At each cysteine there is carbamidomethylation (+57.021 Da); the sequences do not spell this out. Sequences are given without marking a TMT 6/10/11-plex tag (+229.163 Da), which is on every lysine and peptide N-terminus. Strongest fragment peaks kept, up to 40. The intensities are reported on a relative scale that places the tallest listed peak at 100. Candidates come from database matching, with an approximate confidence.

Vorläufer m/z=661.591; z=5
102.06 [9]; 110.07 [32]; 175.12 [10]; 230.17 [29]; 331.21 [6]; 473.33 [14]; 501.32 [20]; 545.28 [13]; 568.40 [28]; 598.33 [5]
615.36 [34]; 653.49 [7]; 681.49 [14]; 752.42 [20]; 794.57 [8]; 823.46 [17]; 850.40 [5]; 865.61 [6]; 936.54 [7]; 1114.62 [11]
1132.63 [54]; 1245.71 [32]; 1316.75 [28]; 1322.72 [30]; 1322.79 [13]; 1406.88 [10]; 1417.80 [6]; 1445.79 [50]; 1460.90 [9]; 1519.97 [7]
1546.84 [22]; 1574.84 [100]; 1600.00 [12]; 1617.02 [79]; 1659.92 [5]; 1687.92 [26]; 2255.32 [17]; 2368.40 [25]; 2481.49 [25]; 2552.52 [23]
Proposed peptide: EADETKLAEEIPLKILAHNGLVGR
How sure: 99%
Also possible: none
PTMs: only the fixed ones
Calculated mass: 3302.9171 Da
Bond coverage: 17 of 23
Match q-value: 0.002
Organism: Homo sapiens
What each peak is: b10 at 1574.84; y13 at 1617.02; b6 at 1132.63; b9 at 1445.79; y6 at 615.36; b7 at 1245.71; Imm-H at 110.07; tag ion at 230.17; internal PLK at 568.40; b8 at 1316.75; b11 at 1687.92; b15 at 2368.40; b16 at 2481.49; b17 at 2552.52; a10 at 1546.84; y7 at 752.42; y5 at 501.32; b14 at 2255.32; y8 at 823.46; internal IPLK at 681.49; b3 at 545.28; y13-NH3 at 1600.00; b6-H2O at 1114.62; y11 at 1406.88; y1 at 175.12; Imm-E at 102.06; internal PLKIL at 794.57; y12 at 1519.97; y9 at 936.54; a9 at 1417.80; y3 at 331.21; internal PLKILA at 865.61; a11 at 1659.92; y6-NH3 at 598.33

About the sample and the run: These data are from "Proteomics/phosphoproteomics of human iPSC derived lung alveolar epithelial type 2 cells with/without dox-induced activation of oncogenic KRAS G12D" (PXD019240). Sample: Homo sapiens. Experimental condition: strain: iPSC line with NKX2-1 GFP and SFTPC tdTomato reporters; material: iPSC-derived alveolar epithelial type 2 cells; genotype: doxycycline-inducible KRAS G12D in AAVS1; extract: whole proteome; tmt mix: doxycycline vs vehicle. Protease: trypsin. What were the spectra measured on? Q Exactive HF-X. The peak lists were processed by MaxQuant, which moves fragments of known charge to their 1+ m/z.